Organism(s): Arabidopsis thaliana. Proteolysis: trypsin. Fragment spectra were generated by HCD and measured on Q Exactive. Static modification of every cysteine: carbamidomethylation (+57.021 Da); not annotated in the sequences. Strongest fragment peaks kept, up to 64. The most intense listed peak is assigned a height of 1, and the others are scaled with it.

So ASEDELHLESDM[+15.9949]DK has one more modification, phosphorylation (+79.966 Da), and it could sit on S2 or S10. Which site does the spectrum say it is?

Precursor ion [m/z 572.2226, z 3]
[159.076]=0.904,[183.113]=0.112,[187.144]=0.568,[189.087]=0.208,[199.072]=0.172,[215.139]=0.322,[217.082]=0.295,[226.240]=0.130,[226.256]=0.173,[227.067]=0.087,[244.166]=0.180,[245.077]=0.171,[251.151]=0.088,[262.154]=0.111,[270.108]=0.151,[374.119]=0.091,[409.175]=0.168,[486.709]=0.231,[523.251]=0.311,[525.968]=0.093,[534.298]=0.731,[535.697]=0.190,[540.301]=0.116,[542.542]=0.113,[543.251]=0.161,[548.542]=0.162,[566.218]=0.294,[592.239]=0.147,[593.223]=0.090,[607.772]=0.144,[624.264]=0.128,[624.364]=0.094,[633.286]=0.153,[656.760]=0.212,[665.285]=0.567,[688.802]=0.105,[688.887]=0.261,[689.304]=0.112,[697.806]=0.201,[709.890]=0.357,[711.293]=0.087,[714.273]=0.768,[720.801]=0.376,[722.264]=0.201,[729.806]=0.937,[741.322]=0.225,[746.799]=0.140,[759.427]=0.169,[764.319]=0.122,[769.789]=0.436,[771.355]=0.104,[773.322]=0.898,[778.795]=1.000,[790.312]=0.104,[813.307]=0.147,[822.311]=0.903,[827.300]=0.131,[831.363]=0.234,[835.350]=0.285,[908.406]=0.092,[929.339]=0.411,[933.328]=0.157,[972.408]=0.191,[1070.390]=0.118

The signal assigned to b2 at 159.076, y11++ at 714.273 and y12++ at 778.795 is compatible with S10 and not with S2. Position of the modification: S10. Written out: ASEDELHLES[+79.9663]DM[+15.9949]DK.

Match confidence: 99%
Ions assigned:
  159.076 b2
  189.087 int SE-CO
  199.072 int SE-H2O
  217.082 int SE
  227.067 int ED-H2O
  245.077 int ED
  251.151 int LH
  270.108 b3-H2O
  374.119 int EDE
  409.175 y3
  486.709 y8-H3PO4++
  535.697 y8++
  543.251 y9-H3PO4++
  548.542 y13+++
  566.218 precursor-H2O+++
  592.239 y9++
  593.223 y5-H3PO4
  607.772 y10-H3PO4++
  656.760 y10++
  665.285 y11-H3PO4++
  714.273 y11++
  722.264 y6-H3PO4
  729.806 y12-H3PO4++
  746.799 y12-CH4SO++
  764.319 b7-H2O
  769.789 y12-H2O++
  773.322 y13-H3PO4++
  778.795 y12++
  790.312 y13-CH4SO++
  813.307 y13-H2O++
  822.311 y13++
  835.350 y7-H3PO4
  933.328 y7
  972.408 y8-H3PO4
  1070.390 y8